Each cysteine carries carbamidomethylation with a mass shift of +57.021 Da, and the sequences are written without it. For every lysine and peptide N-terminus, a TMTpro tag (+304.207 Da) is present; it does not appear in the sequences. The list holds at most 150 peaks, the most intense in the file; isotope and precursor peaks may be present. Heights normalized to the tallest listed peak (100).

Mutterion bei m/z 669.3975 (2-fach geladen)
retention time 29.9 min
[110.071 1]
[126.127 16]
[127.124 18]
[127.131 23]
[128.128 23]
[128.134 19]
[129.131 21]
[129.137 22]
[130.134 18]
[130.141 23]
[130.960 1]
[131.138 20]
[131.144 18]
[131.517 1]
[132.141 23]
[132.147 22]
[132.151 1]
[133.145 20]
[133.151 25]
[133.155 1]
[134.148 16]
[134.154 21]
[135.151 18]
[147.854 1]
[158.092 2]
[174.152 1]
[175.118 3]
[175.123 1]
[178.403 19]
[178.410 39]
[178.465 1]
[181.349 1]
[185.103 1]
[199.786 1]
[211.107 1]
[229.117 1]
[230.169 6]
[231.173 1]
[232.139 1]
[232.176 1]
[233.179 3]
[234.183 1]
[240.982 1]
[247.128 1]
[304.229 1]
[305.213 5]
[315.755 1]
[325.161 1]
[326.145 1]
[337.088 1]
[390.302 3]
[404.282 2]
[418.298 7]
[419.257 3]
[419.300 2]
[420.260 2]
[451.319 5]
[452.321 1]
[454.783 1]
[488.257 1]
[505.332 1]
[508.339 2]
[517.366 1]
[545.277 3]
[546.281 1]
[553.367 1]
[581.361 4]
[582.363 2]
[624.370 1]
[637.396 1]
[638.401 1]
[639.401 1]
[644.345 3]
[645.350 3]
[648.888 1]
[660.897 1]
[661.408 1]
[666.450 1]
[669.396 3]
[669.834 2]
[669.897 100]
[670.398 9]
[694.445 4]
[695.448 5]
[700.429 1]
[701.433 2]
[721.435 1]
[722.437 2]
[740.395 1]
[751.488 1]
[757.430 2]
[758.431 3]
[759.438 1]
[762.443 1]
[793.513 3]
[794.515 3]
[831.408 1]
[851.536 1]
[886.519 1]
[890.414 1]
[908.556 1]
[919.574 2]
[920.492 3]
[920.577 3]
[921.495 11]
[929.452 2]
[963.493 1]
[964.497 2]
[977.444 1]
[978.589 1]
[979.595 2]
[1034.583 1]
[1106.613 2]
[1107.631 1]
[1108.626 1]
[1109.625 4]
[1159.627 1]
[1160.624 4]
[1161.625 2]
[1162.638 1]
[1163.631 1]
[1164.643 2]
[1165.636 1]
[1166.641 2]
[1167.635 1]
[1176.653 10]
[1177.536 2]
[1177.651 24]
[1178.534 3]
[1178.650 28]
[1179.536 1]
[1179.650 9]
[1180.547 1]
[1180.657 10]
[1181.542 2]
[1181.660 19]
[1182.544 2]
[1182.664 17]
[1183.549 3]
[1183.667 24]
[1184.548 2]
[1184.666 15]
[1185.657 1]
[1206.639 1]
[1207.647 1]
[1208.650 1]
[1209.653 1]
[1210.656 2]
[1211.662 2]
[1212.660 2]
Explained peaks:
ion	m/z
y1 +R	175.118
y2 +G	232.139
y5 +GAQ	488.257
y6 +G	545.277
y7 +V	644.345
y8 +L	757.430
y9 +Y	920.492
b1 +L	418.298
b2 +Y	581.361
b3 +L	694.445
b4 +V	793.513
b7 +GGA	978.589
y1-NH3	158.092
a1	390.302
a2	553.367
a3	666.450
p 2+	669.396
tag ion	305.213
reporter ion	126.127
reporter ion	127.124
reporter ion	127.131
reporter ion	128.128
reporter ion	128.134
reporter ion	129.131
reporter ion	129.137
reporter ion	130.134
reporter ion	130.141
reporter ion	131.138
reporter ion	131.144
reporter ion	132.141
reporter ion	132.147
reporter ion	132.151
reporter ion	133.145
reporter ion	133.151
reporter ion	133.155
reporter ion	134.148
reporter ion	134.154
reporter ion	135.151
b1 M+1	419.300
y6 M+1	546.281
b2 M+1	582.363
y7 M+1	645.350
Likeliest peptide: LYLVGGAQGR
Est. probability: 90%
Molecular formula: C54[13C]7H101N15[15N]2O16 | Monoisotopic mass: 1336.7788 Da | Share of listed intensity explained: 47% | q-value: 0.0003 | Stretches of unproven order: G6-A7

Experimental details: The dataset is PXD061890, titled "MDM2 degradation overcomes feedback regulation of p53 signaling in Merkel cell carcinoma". Organism: Homo sapiens. Digested with trypsin. Note that the data were acquired on Orbitrap Fusion Lumos with HCD fragmentation.